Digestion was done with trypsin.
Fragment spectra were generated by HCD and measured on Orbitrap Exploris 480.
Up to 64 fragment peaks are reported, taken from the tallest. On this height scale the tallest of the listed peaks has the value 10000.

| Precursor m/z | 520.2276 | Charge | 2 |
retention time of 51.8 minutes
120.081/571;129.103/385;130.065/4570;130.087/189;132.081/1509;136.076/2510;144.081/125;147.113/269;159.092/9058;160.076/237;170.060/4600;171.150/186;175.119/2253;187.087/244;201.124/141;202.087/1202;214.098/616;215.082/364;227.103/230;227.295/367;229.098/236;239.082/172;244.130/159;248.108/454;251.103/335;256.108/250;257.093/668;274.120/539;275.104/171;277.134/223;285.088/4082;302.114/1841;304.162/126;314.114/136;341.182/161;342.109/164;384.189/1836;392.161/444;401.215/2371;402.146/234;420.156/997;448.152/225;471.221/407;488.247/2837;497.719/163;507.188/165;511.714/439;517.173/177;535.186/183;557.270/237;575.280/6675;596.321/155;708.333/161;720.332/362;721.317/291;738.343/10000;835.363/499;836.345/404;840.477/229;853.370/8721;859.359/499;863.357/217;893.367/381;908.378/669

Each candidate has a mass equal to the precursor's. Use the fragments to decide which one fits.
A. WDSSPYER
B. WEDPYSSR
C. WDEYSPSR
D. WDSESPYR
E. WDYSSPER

(E)
b and y ions that find a matching peak: 5 for A, 2 for B, 4 for C, 4 for D and 8 for E.

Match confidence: 99%
Interpreted peaks: 175.119 y1, 304.162 y2, 401.215 y3, 488.247 y4, 575.280 y5, 738.343 y6, 853.370 y7, 302.114 b2, 384.189 y3-NH3, 471.221 y4-NH3, 557.270 y5-H2O, 720.332 y6-H2O, 721.317 y6-NH3, 835.363 y7-H2O, 836.345 y7-NH3, 274.120 a2, 511.714 parent-NH3^2, 227.103 internal-PE, 251.103 internal-YS, 136.076 Y immonium, 159.092 W immonium